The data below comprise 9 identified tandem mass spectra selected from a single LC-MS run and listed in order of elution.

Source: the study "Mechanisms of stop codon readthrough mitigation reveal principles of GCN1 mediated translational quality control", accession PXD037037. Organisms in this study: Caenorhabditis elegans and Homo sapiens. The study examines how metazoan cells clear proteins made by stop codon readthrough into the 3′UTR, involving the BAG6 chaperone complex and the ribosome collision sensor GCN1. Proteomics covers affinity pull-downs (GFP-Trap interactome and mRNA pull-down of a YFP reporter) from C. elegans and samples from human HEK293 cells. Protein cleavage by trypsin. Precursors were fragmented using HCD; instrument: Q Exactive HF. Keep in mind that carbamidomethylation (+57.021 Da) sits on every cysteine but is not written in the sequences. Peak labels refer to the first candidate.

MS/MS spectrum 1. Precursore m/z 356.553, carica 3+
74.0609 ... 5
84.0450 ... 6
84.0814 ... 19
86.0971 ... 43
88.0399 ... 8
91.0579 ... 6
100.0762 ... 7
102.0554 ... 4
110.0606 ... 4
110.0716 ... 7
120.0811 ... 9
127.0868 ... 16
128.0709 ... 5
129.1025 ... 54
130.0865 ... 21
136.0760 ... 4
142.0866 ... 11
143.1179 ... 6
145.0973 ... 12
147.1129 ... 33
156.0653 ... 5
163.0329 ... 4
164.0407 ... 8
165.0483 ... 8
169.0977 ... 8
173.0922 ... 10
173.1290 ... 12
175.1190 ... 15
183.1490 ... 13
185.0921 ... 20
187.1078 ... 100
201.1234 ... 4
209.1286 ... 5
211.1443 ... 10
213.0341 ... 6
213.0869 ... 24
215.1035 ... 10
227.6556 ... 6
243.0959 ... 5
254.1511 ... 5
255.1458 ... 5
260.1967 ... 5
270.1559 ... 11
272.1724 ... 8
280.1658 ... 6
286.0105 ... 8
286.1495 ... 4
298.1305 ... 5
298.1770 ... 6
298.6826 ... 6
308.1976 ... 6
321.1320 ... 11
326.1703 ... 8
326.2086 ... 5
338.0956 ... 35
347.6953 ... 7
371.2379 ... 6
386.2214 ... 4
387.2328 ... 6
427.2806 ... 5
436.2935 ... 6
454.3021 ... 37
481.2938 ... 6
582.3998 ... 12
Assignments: y1 at 147.1129; y1^2+ at 74.0609; y2 at 260.1967; y4 at 454.3021; y4^2+ at 227.6556; y5 at 582.3998; y8^2+ at 427.2806; b2 at 215.1035; y1-H2O at 129.1025; y1-NH3 at 130.0865; y4-H2O at 436.2935; b7-NH3^2+ at 347.6953; a1 at 88.0399; a2 at 187.1078; int(PPL) at 308.1976; imm(K-NH3) at 84.0814; imm(L/I) at 86.0971
First choice: DVATVKPPLK
Certainty: 95%
Species: Caenorhabditis elegans
Observed mass: 1066.637 Da

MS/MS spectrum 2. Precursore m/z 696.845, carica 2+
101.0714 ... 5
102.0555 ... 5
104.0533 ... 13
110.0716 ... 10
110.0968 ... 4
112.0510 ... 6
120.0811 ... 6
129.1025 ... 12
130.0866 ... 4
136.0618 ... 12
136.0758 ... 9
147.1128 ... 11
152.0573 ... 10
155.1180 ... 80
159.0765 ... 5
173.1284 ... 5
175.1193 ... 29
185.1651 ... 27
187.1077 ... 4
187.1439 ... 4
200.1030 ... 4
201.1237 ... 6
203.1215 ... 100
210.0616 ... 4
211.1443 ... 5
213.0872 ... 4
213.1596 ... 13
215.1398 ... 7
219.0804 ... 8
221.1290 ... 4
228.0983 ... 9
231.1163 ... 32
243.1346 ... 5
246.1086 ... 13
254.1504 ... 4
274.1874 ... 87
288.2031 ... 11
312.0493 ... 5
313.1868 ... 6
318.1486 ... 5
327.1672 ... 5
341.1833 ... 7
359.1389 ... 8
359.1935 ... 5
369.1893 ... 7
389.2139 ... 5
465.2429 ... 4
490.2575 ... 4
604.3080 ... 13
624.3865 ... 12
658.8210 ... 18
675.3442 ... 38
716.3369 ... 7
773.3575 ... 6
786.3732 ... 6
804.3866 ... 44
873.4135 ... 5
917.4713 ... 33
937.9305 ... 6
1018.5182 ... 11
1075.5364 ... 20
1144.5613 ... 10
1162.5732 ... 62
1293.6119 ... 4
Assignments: y1 at 175.1193; y2 at 274.1874; y3 at 389.2139; y4 at 490.2575; y5 at 604.3080; y6 at 675.3442; y7 at 804.3866; y8 at 917.4713; y9 at 1018.5182; y10 at 1075.5364; y11 at 1162.5732; y12 at 1293.6119; b2 at 231.1163; b3 at 318.1486; y7-H2O at 786.3732; y11-H2O at 1144.5613; a2 at 203.1215; int(GT) at 159.0765; int(TL-CO) at 187.1439; int(TL) at 215.1398; int(MS) at 219.0804; int(SGT-H2O) at 228.0983; int(LE) at 243.1346; int(SGT) at 246.1086; int(SGTL) at 359.1935; imm(E) at 102.0555; imm(M) at 104.0533
First choice: VMSGTLEANTDVR
Certainty: 99%
Observed mass: 1391.675 Da

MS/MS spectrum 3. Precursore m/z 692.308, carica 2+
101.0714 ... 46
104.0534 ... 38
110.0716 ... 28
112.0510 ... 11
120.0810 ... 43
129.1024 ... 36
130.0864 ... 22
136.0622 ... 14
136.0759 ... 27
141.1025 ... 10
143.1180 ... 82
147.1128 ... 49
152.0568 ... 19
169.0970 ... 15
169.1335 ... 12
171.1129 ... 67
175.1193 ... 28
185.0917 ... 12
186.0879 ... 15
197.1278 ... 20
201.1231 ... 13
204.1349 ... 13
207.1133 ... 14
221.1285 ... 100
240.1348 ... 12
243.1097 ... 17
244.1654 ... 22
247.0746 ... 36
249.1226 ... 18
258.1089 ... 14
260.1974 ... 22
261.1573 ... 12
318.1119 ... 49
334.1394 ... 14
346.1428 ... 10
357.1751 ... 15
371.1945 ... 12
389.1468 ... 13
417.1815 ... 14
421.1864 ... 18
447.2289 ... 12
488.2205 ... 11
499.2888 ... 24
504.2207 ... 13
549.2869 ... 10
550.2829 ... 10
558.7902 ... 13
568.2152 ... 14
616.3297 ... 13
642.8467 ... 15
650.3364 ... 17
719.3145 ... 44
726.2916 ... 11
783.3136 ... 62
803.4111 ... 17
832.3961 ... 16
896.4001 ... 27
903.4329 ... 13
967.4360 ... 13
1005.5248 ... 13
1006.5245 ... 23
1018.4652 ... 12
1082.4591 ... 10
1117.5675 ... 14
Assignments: y1 at 147.1128; y2 at 261.1573; y3 at 421.1864; y6 at 726.2916; y7 at 783.3136; y8 at 896.4001; y9 at 967.4360; y10 at 1082.4591; b2 at 171.1129; b4 at 417.1815; b5 at 488.2205; y1-H2O at 129.1024; y1-NH3 at 130.0864; y4-CH4SO at 504.2207; y7-CH4SO at 719.3145; y8-CH4SO at 832.3961; y9-CH4SO at 903.4329; y10-CH4SO at 1018.4652; a2 at 143.1180; int(MDA) at 318.1119; int(VMD) at 346.1428; int(DALG) at 357.1751; imm(M) at 104.0534
First choice: AVMDALGSAM[+15.9949]CNK
Certainty: 99%
Species: Caenorhabditis elegans
Observed mass: 1382.601 Da

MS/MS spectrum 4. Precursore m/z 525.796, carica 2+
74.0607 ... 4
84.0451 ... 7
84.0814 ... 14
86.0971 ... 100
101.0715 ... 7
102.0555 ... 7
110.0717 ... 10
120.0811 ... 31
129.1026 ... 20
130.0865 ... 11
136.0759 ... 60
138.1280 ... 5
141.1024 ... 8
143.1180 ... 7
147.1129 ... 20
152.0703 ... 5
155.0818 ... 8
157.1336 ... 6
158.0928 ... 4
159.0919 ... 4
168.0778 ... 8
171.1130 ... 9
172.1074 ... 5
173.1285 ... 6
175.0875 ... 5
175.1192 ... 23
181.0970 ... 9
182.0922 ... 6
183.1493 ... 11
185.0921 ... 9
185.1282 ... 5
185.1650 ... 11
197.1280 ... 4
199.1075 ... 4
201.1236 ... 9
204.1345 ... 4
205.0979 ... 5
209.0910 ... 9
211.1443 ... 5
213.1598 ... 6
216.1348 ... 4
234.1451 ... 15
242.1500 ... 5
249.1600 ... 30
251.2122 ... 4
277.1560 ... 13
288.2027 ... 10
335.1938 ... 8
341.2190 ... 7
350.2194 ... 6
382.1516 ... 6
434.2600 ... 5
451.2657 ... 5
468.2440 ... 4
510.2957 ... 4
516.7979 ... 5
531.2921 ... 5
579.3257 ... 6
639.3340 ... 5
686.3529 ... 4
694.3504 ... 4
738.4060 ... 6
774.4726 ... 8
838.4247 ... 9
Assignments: y1 at 147.1129; y2 at 234.1451; y4 at 510.2957; y5 at 639.3340; y6 at 738.4060; y1-H2O at 129.1026; y1-NH3 at 130.0865; y2-H2O at 216.1348; b2-H2O at 182.0922; b6-H2O at 686.3529; a1 at 101.0715; a2 at 172.1074; p-H2O^2+ at 516.7979; imm(E-H2O) at 84.0451; imm(K-NH3) at 84.0814; imm(L/I) at 86.0971; imm(E) at 102.0555; imm(Y) at 136.0759
First choice: QAIVEYLSK
Certainty: 99%
Species: Caenorhabditis elegans
Observed mass: 1049.577 Da

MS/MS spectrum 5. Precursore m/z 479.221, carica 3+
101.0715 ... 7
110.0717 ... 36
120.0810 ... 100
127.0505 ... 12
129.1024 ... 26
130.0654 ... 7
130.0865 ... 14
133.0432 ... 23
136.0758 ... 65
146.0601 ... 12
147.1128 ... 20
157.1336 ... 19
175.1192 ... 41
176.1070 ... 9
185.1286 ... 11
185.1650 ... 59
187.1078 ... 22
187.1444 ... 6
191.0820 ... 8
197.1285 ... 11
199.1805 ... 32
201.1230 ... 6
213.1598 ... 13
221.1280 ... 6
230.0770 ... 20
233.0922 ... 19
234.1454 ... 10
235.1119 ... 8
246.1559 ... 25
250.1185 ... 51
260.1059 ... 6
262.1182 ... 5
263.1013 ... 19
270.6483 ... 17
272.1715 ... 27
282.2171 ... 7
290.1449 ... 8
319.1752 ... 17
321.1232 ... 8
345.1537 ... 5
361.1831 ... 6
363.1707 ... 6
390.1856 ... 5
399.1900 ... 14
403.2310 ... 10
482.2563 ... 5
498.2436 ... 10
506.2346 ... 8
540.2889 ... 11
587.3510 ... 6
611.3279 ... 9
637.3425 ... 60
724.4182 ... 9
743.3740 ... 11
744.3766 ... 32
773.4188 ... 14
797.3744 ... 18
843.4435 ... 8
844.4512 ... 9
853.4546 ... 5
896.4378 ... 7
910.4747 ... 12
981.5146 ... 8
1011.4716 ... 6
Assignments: y1 at 175.1192; y2 at 290.1449; y3 at 403.2310; y4 at 540.2889; y4^2+ at 270.6483; y5 at 637.3425; y5^2+ at 319.1752; y6 at 797.3744; y6^2+ at 399.1900; y7 at 896.4378; y8 at 1011.4716; y8^2+ at 506.2346; y6-H2O^2+ at 390.1856; b2-H2O at 260.1059; a2 at 250.1185; int(FD) at 263.1013; imm(H) at 110.0717; imm(F) at 120.0810; imm(C(cam)) at 133.0432; imm(Y) at 136.0758
First choice: NYFDVCPHIDR
Certainty: 99%
Species: Caenorhabditis elegans
Observed mass: 1434.641 Da

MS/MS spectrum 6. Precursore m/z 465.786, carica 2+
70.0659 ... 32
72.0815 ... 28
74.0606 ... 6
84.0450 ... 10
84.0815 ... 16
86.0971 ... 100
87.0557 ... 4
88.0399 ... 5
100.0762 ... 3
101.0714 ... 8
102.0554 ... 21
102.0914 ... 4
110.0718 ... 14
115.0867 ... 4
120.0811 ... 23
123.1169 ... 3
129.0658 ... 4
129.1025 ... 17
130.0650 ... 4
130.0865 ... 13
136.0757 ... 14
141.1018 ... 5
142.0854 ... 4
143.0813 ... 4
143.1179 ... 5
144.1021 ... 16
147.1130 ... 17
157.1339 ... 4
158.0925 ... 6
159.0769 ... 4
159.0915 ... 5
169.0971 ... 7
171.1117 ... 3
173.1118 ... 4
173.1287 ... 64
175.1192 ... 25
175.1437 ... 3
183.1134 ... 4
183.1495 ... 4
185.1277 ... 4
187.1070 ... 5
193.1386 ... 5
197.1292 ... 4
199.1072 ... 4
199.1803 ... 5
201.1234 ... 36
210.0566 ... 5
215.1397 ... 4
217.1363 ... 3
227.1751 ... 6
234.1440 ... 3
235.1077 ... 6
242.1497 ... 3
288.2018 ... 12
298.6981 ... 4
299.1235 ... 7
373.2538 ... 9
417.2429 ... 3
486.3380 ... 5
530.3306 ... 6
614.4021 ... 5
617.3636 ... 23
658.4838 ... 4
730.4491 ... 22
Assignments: y1 at 175.1192; y2 at 288.2018; y3 at 417.2429; y4 at 530.3306; y5 at 617.3636; y6 at 730.4491; b2 at 201.1234; y1-NH3 at 158.0925; b2-H2O at 183.1134; a2 at 173.1287; int(LL-CO) at 199.1803; int(LL) at 227.1751; imm(E-H2O) at 84.0450; imm(L/I) at 86.0971; imm(E) at 102.0554
First choice: SLLSIELR
Certainty: 98%
Observed mass: 929.557 Da

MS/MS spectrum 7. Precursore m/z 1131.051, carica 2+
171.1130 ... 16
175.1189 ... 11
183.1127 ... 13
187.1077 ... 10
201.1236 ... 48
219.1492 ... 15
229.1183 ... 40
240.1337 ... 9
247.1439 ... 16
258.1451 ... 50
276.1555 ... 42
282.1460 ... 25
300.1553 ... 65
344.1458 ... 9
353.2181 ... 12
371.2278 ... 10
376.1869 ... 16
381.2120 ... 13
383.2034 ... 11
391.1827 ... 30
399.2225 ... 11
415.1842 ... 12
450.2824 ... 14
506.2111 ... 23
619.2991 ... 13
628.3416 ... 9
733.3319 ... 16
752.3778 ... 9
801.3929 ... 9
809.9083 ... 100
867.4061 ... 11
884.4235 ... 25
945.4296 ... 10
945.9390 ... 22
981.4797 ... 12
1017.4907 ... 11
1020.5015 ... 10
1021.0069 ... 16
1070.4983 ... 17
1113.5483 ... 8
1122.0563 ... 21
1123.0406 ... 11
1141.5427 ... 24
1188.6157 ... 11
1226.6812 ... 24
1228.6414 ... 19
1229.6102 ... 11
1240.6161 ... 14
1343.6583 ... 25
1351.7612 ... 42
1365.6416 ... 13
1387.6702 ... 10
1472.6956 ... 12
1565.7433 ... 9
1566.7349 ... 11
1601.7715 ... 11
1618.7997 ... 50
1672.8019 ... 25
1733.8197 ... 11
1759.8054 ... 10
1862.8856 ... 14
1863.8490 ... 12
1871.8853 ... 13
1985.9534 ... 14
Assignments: y2 at 276.1555; y3 at 391.1827; y4 at 506.2111; y5 at 619.2991; y6 at 733.3319; y10 at 1188.6157; y14 at 1618.7997; y14^2+ at 809.9083; y15 at 1733.8197; y15^2+ at 867.4061; y16 at 1862.8856; y17^2+ at 981.4797; b2 at 229.1183; b3 at 300.1553; b4 at 399.2225; b18 at 1985.9534; y2-H2O at 258.1451; y13-H2O^2+ at 752.3778; y14-NH3 at 1601.7715; y14-NH3^2+ at 801.3929; b3-H2O at 282.1460; b4-H2O at 381.2120; a2 at 201.1236; a4 at 371.2278; p-H2O^2+ at 1122.0563; int(VA) at 171.1130; int(VED) at 344.1458; int(AVED) at 415.1842
First choice: EVAVEDPFADRVTVNLDDEK
Certainty: 99%
Species: Caenorhabditis elegans
Observed mass: 2260.087 Da

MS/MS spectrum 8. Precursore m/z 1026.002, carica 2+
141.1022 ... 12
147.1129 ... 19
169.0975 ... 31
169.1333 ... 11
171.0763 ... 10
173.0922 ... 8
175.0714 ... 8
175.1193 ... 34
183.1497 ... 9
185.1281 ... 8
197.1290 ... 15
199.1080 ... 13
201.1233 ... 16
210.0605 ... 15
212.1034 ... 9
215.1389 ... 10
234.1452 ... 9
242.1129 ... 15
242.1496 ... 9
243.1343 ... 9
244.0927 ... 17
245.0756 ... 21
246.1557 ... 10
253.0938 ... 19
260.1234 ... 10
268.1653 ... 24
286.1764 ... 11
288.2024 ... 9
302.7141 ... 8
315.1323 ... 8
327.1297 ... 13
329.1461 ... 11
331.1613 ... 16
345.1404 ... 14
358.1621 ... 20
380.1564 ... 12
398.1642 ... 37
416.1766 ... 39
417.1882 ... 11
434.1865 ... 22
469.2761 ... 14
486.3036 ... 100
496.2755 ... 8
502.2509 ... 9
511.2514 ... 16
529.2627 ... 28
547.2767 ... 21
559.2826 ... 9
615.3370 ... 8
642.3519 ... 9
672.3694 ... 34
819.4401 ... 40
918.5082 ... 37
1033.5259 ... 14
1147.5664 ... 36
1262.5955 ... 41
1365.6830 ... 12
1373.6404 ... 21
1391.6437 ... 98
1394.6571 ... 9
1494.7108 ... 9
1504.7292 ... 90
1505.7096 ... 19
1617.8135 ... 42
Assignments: y1 at 175.1193; y2 at 288.2024; y4 at 486.3036; y5 at 615.3370; y6 at 672.3694; y7 at 819.4401; y8 at 918.5082; y9 at 1033.5259; y10 at 1147.5664; y11 at 1262.5955; y12 at 1391.6437; y13 at 1504.7292; y14 at 1617.8135; b2 at 175.0714; b5 at 434.1865; b6 at 547.2767; y4-NH3 at 469.2761; y12-H2O at 1373.6404; b3-H2O at 244.0927; b4-H2O at 345.1404; b5-H2O at 416.1766; b6-H2O at 529.2627; b7-H2O at 642.3519; int(TA) at 173.0922; int(AL) at 185.1281; int(TI-H2O) at 197.1290; int(PT) at 199.1080; int(TI) at 215.1389; int(STA-H2O) at 242.1129; int(IE) at 243.1343; int(ED) at 245.0756; int(STA) at 260.1234; int(TAL-H2O) at 268.1653; int(TAL) at 286.1764; int(NDV) at 329.1461; int(IED) at 358.1621
First choice: SSSTALIEDNDVFGEPTIR
Certainty: 99%
Species: Caenorhabditis elegans
Observed mass: 2049.989 Da

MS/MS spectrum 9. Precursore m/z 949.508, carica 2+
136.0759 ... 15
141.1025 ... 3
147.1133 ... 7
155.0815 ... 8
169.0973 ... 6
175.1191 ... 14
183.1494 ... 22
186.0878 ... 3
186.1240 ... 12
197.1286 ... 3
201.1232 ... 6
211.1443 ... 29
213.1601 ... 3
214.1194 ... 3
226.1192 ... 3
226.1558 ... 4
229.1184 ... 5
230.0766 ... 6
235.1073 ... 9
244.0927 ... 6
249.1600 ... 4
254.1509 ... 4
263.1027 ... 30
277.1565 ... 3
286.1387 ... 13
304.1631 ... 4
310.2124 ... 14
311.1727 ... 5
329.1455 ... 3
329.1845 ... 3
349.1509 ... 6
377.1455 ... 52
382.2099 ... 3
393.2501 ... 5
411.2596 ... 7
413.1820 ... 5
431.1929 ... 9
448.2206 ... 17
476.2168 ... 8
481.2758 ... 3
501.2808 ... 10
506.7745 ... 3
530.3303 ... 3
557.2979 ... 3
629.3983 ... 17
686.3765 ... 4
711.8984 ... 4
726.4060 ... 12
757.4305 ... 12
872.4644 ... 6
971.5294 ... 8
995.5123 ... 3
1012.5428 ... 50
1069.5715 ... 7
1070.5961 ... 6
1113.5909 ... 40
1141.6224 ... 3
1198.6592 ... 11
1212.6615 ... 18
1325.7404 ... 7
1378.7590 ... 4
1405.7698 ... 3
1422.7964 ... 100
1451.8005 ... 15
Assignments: y1 at 175.1191; y2 at 304.1631; y4 at 530.3303; y5 at 629.3983; y9 at 1012.5428; y9^2+ at 506.7745; y10 at 1113.5909; y10^2+ at 557.2979; y11 at 1212.6615; y12 at 1325.7404; y13 at 1422.7964; y13^2+ at 711.8984; b2 at 263.1027; b3 at 377.1455; b4 at 476.2168; y9-NH3 at 995.5123; y13-NH3 at 1405.7698; a2 at 235.1073; a3 at 349.1509; a4 at 448.2206; int(PL-CO) at 183.1494; int(NV-CO) at 186.1240; int(VP) at 197.1286; int(VT) at 201.1232; int(PL) at 211.1443; int(LV) at 213.1601; int(NV) at 214.1194; int(DN) at 230.0766; int(VPL) at 310.2124; int(NVP) at 311.1727; int(DNV) at 329.1455; int(PLVT) at 411.2596
First choice: FDNVPLVTPNGDVLIER
Certainty: 99%
Species: Caenorhabditis elegans
Observed mass: 1897.001 Da